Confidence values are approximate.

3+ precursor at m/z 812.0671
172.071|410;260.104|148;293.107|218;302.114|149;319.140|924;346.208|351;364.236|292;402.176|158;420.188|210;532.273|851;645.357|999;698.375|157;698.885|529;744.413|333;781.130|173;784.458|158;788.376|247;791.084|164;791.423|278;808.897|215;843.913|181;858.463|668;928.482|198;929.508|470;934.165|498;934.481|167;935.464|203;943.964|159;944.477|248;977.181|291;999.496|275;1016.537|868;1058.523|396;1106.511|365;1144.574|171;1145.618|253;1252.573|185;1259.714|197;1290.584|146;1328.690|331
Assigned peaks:
ion	m/z
y6	645.357
b3	319.140
y10	1016.537
y5	532.273
y8	858.463
y9	929.508
b2	172.071
y20++	1058.523
b10	1106.511
y3	346.208
y7	744.413
y13	1328.690
y10-NH3	999.496
b4	420.188
y18-NH3++	935.464
y16++	843.913
y11	1144.574
y18++	943.964
b4-H2O	402.176
b3-NH3	302.114
b12	1290.584
Matches:
#1 NGFTQSLKDDPSQSANVLGEAQK	75%

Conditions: The sample was prepared from Mus musculus. Experimental condition: strain: NRAS-mutated mouse melanoma cells; material: cultured melanoma cells; medium: HAM F-12 with 10% fetal bovine serum; extract: anti-ARAF immunoprecipitation, on-bead tryptic digest. Enzyme used for proteolysis: trypsin. The peptide ions were fragmented by HCD; the mass spectrometer was Q Exactive HF-X.